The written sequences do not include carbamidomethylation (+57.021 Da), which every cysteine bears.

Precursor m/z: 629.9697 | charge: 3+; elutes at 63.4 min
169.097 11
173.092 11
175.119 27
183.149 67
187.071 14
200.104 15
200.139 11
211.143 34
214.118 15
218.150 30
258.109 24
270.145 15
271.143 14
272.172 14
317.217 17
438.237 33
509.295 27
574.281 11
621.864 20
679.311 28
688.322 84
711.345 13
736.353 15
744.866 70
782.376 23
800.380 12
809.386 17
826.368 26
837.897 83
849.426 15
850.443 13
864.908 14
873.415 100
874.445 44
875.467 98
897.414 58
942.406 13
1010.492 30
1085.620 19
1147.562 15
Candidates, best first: {"AAAGELGGNHLAFSCDVAK": 0.99}
Elemental formula: C80H126N24O27S | Cleavages seen: 12 of 18 | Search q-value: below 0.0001 | Species: Cricetulus griseus | Measured neutral mass: 1886.887 Da | Order not shown by the fragments: G7-N9, S14-D16, A18-K19
Marked peaks: 187.071 = internal-GE | 200.104 = internal-AAG | 200.139 = y2-H2O | 214.118 = b3 | 218.150 = y2 | 258.109 = internal-AGE | 271.143 = b4 | 317.217 = y3 | 574.281 = y10^2 | 679.311 = y6 | 688.322 = y13^2 | 736.353 = y14-NH3^2 | 744.866 = y14^2 | 800.380 = y15-H2O^2 | 809.386 = y15^2 | 826.368 = y7 | 837.897 = y16^2 | 864.908 = y17-NH3^2 | 873.415 = y17^2 | 897.414 = y8 | 1010.492 = y9 | 1147.562 = y10

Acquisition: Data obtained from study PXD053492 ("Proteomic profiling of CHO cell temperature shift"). Source species: Cricetulus griseus. Conditions of this sample: strain: CHO-K1 (monoclonal antibody producing); material: cells; medium: SFM-II; treatment: 37 °C (no shift). The peptides result from digestion with trypsin. Instrument and fragmentation method: Orbitrap Eclipse, HCD.